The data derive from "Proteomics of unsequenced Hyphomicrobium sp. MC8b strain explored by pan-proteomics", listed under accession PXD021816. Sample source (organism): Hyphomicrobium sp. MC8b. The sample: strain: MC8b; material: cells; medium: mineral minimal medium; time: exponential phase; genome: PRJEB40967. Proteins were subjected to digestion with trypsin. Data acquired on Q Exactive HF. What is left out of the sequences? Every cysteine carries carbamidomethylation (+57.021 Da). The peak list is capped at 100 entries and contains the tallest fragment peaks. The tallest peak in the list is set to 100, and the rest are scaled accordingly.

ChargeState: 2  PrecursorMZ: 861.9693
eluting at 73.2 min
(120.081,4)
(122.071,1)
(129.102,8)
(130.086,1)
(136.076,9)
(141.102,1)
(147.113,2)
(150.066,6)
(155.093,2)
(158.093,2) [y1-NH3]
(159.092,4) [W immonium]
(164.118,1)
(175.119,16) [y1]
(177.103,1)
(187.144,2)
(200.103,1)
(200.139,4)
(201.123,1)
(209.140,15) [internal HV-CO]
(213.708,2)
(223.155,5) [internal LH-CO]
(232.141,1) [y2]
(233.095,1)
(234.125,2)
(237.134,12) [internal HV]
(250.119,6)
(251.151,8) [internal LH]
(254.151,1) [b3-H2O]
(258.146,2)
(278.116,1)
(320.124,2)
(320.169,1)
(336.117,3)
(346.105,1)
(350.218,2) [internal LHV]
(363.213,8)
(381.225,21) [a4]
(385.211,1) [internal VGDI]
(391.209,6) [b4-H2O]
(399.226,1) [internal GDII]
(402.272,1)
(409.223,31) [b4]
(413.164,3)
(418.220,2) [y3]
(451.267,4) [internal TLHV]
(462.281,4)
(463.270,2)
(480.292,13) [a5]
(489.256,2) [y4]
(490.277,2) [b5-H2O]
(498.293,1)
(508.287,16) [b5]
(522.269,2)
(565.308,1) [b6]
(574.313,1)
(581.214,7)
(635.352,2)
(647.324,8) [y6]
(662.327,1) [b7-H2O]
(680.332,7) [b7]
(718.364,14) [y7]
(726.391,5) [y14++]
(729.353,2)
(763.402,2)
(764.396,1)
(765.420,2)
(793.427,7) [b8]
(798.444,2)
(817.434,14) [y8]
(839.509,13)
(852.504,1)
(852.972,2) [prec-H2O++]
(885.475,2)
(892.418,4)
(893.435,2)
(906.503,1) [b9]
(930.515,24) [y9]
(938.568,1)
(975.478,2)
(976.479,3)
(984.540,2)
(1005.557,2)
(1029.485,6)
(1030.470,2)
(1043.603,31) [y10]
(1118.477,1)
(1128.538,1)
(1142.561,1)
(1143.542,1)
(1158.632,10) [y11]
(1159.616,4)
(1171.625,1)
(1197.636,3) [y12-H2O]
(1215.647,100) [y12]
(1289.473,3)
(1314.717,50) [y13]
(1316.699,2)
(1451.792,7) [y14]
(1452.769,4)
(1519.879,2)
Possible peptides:
1. GTLHVGDIIVAGTAWGR (99%)
Chemical formula: C77H123N23O22; Mass error: +1.6 ppm; Protein match: Translation initiation factor IF-2 (infB, N0B8Q3); Protein positions: 611-627; Order not shown by the fragments: G1-L3, G12-T13